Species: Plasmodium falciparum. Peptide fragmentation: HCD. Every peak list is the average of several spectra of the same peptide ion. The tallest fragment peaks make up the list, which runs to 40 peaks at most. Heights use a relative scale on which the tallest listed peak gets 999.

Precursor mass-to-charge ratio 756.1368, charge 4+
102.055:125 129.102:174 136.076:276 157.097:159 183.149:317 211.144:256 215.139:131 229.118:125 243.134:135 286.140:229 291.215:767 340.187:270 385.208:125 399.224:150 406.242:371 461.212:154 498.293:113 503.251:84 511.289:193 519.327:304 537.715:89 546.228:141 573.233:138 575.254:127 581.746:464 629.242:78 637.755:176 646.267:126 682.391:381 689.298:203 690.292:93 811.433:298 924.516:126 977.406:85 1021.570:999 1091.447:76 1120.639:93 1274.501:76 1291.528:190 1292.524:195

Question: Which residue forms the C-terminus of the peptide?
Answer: Lysine (K)

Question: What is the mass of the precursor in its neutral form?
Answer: 3020.518 Da = 4 × (m/z − 1.00728).

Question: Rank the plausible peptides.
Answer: (+144.10)-SNDNNSSNNAEIVGVEIVPLEYLDK(+144.10)
Chance of being right: 0.99
Other contenders: none

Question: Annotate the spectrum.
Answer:
y7	1021.570
y1	291.215
y4	682.391
y2	406.242
int PL-CO	183.149
y3	519.327
y5	811.433
immonium Y	136.076
int PLE	340.187
int PL	211.144
int GVE	286.140
b5	689.298
b11 isotope	1292.524
y7++	511.289
b11	1291.528
int VG-CO	129.102
int VG	157.097
b3	461.212
int EIVG	399.224
int EI	243.134
int EI-CO	215.139
b4	575.254
y6	924.516
int VGVE	385.208
int VE	229.118
immonium E	102.055
y8	1120.639
b5 isotope	690.292
b8	977.406
int PLEY	503.251
b11-NH3	1274.501
b9	1091.447

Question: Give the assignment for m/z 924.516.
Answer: Peak at m/z 924.516, assigned y6: the last 6 residues (LEYLDK), charge 1+.

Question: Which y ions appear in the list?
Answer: y1, y2, y3, y4, y5, y6, y7 and y8.

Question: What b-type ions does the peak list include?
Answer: b3, b4, b5, b8, b9 and b11.